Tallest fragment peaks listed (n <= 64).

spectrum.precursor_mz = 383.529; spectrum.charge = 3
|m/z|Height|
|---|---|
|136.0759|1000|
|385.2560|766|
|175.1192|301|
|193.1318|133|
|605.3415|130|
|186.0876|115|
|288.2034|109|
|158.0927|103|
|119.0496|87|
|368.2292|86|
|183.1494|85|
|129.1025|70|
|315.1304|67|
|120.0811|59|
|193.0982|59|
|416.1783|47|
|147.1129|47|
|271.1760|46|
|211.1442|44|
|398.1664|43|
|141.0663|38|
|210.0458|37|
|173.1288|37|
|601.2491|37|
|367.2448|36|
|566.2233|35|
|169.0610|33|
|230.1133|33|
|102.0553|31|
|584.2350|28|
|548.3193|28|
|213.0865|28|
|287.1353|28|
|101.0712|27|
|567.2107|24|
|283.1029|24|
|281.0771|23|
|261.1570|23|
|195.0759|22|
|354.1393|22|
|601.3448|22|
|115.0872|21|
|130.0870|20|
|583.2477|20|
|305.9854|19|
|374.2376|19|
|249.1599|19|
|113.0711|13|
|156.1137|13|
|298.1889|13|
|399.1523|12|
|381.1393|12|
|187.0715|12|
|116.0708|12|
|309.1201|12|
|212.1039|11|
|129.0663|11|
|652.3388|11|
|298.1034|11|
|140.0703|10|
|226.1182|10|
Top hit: NAETQGYPIR, very high, 99%
Elemental formula: C49H77N15O17; Matched intensity: 79%; Cleavages seen: 8 of 9; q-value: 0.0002; From protein: Ferredoxin/flavodoxin oxidoreductase,beta subunit (CD630_01170, Q18CK7); Observed mass: 1147.565 Da; Stretches of unproven order: N1-A2
Fragment annotation:
mz,ion
101.0712,imm(Q)
102.0553,imm(E)
136.0759,imm(Y)
158.0927,a2
169.0610,b2-NH3
175.1192,y1
183.1494,internal PI-CO
186.0876,b2
193.1318,y3²⁺
211.1442,internal PI
212.1039,internal TQ-H2O
230.1133,internal TQ
271.1760,y2-NH3
287.1353,a3
288.2034,y2
298.1034,b3-NH3
315.1304,b3
367.2448,y3-H2O
368.2292,y3-NH3
385.2560,y3
398.1664,b4-H2O
399.1523,b4-NH3
416.1783,b4
548.3193,y4
583.2477,b6-H2O
584.2350,b6-NH3
605.3415,y5

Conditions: The sample was taken from Clostridioides difficile 630. Experimental condition: strain: 630; material: spores; extract: total spore proteins, urea 8 M. Enzyme: trypsin. The instrument was Q Exactive HF, and the fragmentation method was HCD.